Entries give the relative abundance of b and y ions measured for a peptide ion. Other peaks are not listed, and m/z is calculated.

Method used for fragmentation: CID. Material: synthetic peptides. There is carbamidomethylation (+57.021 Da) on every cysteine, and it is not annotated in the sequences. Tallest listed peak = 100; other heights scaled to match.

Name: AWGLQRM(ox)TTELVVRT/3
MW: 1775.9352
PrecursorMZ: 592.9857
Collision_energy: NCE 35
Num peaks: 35
188.121 1 y3 2+
258.124 11 b2
276.167 13 y2
294.197 1 y5 2+
315.145 8 b3
375.235 17 y3
409.243 2 y7 2+
428.229 7 b4
430.216 2 b7 2+
459.766 1 y8 2+
474.303 24 y4
480.740 3 b8 2+
531.263 9 b9 2+
533.284 7 y9 2+
556.288 12 b5
587.388 17 y5
611.335 7 y10 2+
652.327 20 b11 2+
675.364 17 y11 2+
701.861 17 b12 2+
712.389 1 b6
716.430 15 y6
731.906 6 y12 2+
751.395 37 b13 2+
760.417 84 y13 2+
817.478 8 y7
829.446 100 b14 2+
853.456 1 y14 2+
859.424 1 b7
918.525 1 y8
960.472 2 b8
1061.520 2 b9
1065.561 1 y9
1190.562 1 b10
1303.646 1 b11

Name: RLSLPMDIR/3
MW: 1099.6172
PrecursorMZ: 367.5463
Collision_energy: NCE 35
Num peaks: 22
144.605 1 y2 2+
175.119 2 y1
202.119 1 y3 2+
235.658 4 b4 2+
270.192 1 b2
284.184 24 b5 2+
288.203 8 y2
316.165 100 y5 2+
357.224 7 b3
372.707 1 y6 2+
403.230 27 y3
407.218 3 b7 2+
416.223 1 y7 2+
463.760 1 b8 2+
470.309 76 b4
534.270 14 y4
567.361 1 b5
631.323 10 y5
698.402 1 b6
744.407 1 y6
813.429 1 b7
831.439 1 y7

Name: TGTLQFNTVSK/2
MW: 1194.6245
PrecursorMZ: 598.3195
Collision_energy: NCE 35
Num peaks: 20
234.145 14 y2
260.124 16 b3
333.213 7 y3
373.208 11 b4
412.219 5 y7 2+
434.261 11 y4
468.761 6 y8 2+
501.267 24 b5
519.285 16 y9 2+
548.304 31 y5
648.335 9 b6
695.372 99 y6
762.378 2 b7
823.431 100 y7
863.426 3 b8
936.515 34 y8
962.494 10 b9
1037.563 6 y9
1049.526 3 b10
1094.584 1 y10

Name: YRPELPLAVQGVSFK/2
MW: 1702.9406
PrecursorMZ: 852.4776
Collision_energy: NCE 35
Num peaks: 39
294.181 10 y2
320.172 25 b2
381.213 55 y3
417.224 19 b3
418.237 7 y8 2+
435.248 3 b7 2+
470.766 11 b8 2+
480.282 9 y4
520.300 15 b9 2+
523.306 3 y10 2+
537.303 39 y5
546.267 46 b4
579.848 4 y11 2+
584.330 11 b10 2+
612.840 43 b11 2+
644.369 9 y12 2+
659.351 73 b5
662.375 16 b12 2+
665.362 30 y6
692.895 16 y13 2+
705.891 13 b13 2+
756.404 12 b6
764.430 46 y7
779.425 19 b14 2+
835.467 84 y8
869.488 29 b7
940.525 54 b8
948.551 1 y9
1039.594 100 b9
1045.604 68 y10
1158.688 34 y11
1167.652 70 b10
1224.674 20 b11
1287.731 7 y12
1323.742 72 b12
1384.783 98 y13
1410.774 30 b13
1540.885 2 y14
1557.842 41 b14

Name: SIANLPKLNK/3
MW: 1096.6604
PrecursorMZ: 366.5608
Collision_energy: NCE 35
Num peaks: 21
131.081 1 y2 2+
147.113 1 y1
201.123 9 b2
261.156 1 y2
272.160 1 b3
300.197 1 y5 2+
356.739 1 y6 2+
374.240 1 y3
386.203 1 b4
413.761 1 y7 2+
449.279 100 y8 2+
476.285 1 b9 2+
499.287 1 b5
502.335 1 y4
505.821 2 y9 2+
596.340 1 b6
599.388 1 y5
712.472 1 y6
724.435 1 b7
826.515 1 y7
837.519 1 b8

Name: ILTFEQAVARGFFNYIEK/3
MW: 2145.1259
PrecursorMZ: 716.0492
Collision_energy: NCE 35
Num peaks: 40
227.175 3 b2
276.155 1 y2
328.223 2 b3
389.239 1 y3
407.211 1 y6 2+
475.292 1 b4
480.745 1 y7 2+
509.256 1 y8 2+
552.303 1 y4
565.322 4 b10 2+
587.306 4 y9 2+
593.833 3 b11 2+
604.334 1 b5
622.825 6 y10 2+
666.346 2 y5
667.367 2 b12 2+
672.359 5 y11 2+
707.878 7 y12 2+
732.393 1 b6
740.901 1 b13 2+
771.907 9 y13 2+
797.922 1 b14 2+
803.430 1 b7
813.414 4 y6
836.428 13 y14 2+
879.454 1 b15 2+
902.498 1 b8
909.962 18 y15 2+
935.996 1 b16 2+
960.483 100 y7
960.486 100 y16 2+
973.535 1 b9
1000.517 1 b17 2+
1017.028 2 y17 2+
1017.504 9 y8
1129.636 1 b10
1173.605 1 y9
1186.658 1 b11
1333.726 1 b12
1343.711 1 y11

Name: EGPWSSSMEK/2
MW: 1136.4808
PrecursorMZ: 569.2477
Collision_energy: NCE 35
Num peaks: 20
187.071 1 b2
276.155 7 y2
284.124 15 b3
291.134 1 y5 2+
407.196 8 y3
427.689 1 y7 2+
470.203 4 b4
476.216 46 y8 2+
494.228 21 y4
504.726 6 y9 2+
557.235 9 b5
581.260 62 y5
644.267 2 b6
668.292 100 y6
731.299 2 b7
854.371 6 y7
862.340 2 b8
951.424 2 y8
991.383 5 b9
1008.445 1 y9

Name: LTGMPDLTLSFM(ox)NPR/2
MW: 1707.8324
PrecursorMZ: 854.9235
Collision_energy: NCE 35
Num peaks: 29
272.160 5 b3
272.172 5 y2
386.215 6 y3
403.201 8 b4
500.254 1 b5
533.250 8 y4
547.787 1 y9 2+
615.281 3 b6
653.827 67 y11 2+
680.318 19 y5
719.347 7 y12 2+
728.365 10 b7
747.858 10 y13 2+
767.350 46 y6
798.381 5 y14 2+
829.412 6 b8
880.435 24 y7
942.496 7 b9
981.482 30 y8
1029.529 5 b10
1094.566 9 y9
1176.597 1 b11
1209.593 4 y10
1306.646 100 y11
1323.632 3 b12
1437.675 6 b13
1437.687 6 y12
1494.708 3 y13
1534.728 1 b14